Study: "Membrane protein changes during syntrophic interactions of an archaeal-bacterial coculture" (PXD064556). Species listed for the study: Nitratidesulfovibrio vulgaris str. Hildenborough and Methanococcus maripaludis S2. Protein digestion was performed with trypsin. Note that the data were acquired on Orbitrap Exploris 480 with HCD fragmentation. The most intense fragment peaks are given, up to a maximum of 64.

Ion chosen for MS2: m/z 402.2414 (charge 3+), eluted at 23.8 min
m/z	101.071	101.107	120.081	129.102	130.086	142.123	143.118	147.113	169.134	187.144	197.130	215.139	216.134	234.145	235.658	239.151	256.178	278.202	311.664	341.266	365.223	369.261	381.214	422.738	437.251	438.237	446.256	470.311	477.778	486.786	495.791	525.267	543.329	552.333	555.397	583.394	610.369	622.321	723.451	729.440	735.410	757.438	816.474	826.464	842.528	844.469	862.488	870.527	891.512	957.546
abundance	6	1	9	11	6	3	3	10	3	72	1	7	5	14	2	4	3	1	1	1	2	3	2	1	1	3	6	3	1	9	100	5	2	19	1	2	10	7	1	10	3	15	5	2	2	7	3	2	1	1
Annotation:
  101.107 immonium K
  120.081 immonium F
  129.102 y1-H2O
  130.086 y1-NH3
  147.113 y1
  187.144 a2
  197.130 b2-H2O
  215.139 b2
  216.134 y2-H2O
  234.145 y2
  235.658 b4^2
  256.178 internal-VR
  311.664 y6^2
  369.261 internal-IVR
  381.214 y3
  437.251 y8-H2O^2
  438.237 y4
  446.256 y8^2
  470.311 b4
  477.778 b9-NH3^2
  486.786 y9-H2O^2
  495.791 y9^2
  525.267 y5
  543.329 y10-H2O^2
  552.333 y10^2
  555.397 a5
  583.394 b5
  622.321 y6
  735.410 y7
  891.512 y8
Assignment: TIVRLPSGFSK
Probability: 99%
Chemical formula: C55H93N15O15
Precursor error: +4.0 ppm
Backbone bonds with an ion: 10 of 10
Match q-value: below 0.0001
Source protein: Large ribosomal subunit protein uL2 (rpl2, Q6LX08)
Order not fixed by the main ion series: none